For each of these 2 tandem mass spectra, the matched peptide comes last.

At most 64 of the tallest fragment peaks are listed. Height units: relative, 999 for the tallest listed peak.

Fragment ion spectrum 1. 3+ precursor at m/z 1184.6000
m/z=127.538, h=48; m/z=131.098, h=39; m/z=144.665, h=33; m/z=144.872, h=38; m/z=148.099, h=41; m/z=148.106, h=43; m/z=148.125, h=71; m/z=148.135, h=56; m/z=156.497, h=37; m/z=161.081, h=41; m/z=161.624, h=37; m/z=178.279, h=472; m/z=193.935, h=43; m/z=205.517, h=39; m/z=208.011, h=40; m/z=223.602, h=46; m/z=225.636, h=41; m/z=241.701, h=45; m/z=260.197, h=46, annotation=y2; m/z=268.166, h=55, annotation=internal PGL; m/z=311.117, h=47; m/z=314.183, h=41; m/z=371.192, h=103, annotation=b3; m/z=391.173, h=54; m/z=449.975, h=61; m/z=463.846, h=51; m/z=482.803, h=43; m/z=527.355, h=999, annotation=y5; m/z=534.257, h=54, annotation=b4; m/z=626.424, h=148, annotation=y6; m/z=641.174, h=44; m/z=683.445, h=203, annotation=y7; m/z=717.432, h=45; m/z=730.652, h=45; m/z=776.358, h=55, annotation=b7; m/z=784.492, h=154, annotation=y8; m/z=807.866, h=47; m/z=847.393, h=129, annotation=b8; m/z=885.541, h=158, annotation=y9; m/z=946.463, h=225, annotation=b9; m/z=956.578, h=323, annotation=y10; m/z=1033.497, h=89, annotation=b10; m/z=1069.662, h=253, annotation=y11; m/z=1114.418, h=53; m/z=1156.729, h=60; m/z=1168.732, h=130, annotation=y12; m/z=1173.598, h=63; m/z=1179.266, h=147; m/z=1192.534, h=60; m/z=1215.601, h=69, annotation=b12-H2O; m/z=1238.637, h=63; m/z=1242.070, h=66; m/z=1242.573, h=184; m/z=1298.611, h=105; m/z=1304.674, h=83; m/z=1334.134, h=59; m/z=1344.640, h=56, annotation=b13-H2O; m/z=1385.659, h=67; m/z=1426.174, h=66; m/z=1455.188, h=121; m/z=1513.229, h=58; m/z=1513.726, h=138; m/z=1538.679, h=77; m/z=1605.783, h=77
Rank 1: LEQYGGQAVSSIEELM[+15.9949]ETC[+71.0371]DIVIATTGVPGLIK, probability 90%

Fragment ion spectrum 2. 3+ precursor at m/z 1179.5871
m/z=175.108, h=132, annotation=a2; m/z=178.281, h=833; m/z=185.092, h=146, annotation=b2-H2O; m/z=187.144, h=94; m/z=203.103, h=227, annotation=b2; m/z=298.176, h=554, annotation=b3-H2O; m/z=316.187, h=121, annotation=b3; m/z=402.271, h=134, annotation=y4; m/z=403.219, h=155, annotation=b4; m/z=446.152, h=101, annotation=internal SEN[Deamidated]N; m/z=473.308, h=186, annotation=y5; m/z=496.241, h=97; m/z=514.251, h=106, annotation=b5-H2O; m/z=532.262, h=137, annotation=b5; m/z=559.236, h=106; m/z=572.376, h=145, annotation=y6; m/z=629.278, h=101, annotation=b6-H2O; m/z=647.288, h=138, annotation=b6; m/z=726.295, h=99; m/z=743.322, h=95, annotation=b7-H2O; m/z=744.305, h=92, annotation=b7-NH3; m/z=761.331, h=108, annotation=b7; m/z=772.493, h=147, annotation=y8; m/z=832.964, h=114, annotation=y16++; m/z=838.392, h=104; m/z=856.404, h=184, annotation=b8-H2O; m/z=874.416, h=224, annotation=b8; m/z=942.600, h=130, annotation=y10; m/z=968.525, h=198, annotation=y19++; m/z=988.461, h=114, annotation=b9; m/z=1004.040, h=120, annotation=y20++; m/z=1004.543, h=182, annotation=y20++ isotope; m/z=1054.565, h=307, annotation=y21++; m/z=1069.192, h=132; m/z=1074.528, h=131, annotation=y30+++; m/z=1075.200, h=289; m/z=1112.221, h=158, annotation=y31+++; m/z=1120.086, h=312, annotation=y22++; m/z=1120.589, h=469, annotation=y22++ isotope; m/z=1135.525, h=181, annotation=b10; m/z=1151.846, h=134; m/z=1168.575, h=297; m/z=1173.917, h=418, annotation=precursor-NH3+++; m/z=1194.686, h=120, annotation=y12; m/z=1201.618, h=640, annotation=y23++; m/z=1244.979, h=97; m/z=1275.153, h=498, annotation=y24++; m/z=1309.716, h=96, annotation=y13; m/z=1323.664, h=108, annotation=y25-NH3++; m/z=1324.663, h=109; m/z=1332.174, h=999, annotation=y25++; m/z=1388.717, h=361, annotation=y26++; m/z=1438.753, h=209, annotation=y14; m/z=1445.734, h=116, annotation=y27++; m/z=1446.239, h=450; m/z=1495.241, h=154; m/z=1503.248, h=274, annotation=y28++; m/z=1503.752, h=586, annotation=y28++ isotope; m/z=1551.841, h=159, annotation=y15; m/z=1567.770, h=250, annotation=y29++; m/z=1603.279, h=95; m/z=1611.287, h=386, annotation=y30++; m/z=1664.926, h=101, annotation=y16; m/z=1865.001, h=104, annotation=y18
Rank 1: TTISEN[Deamidated]NLNFYMTAAAELLEDHDAVTVVAAAIK, probability 90% or TTISENN[Deamidated]LNFYMTAAAELLEDHDAVTVVAAAIK, probability 5%
The site of the modification is ambiguous.
Calculated mass: 3535.7392 Da
Mass error: +0.1 ppm

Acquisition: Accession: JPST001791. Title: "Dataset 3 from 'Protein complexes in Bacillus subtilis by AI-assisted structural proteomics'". Organism(s): Bacillus subtilis subsp. subtilis str. 168. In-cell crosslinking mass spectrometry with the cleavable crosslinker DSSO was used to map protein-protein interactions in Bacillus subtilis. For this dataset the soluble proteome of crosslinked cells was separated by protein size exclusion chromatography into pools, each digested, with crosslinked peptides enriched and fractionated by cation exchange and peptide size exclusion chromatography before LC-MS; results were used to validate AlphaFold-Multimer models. The protease here was trypsin. Data acquired on Orbitrap Fusion Lumos.